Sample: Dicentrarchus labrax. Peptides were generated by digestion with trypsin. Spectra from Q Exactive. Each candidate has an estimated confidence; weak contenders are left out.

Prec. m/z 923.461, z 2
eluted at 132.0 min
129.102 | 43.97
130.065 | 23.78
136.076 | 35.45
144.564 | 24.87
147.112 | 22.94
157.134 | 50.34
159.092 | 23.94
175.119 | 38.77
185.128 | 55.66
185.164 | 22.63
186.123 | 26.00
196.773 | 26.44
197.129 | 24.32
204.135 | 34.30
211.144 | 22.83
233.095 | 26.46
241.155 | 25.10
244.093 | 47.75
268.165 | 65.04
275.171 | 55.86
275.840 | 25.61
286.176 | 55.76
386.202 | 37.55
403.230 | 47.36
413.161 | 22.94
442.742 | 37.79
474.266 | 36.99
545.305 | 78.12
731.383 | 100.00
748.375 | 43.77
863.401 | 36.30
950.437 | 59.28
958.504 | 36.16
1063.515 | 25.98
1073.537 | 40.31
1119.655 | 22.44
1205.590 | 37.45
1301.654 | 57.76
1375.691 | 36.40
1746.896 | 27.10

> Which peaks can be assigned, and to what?
147.11: y(1)+
204.14: y(2)+
275.17: y(3)+
403.23: y(4)+
474.27: y(5)+
545.31: y(6)+
731.38: y(7)+
958.50: y(9)+
1073.54: y(10)+
1301.65: y(12)+
185.13: b(2)+
286.18: b(3)+
129.10: y(1)-H2O+
186.12: y(2)-H2O+
386.20: y(4)-NH3+
268.17: b(3)-H2O+
157.13: a(2)+
233.10: internal-TM
244.09: internal-QD
159.09: W immonium

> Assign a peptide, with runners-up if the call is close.
1. ALTMQDLDNIWAAQAGK (99%)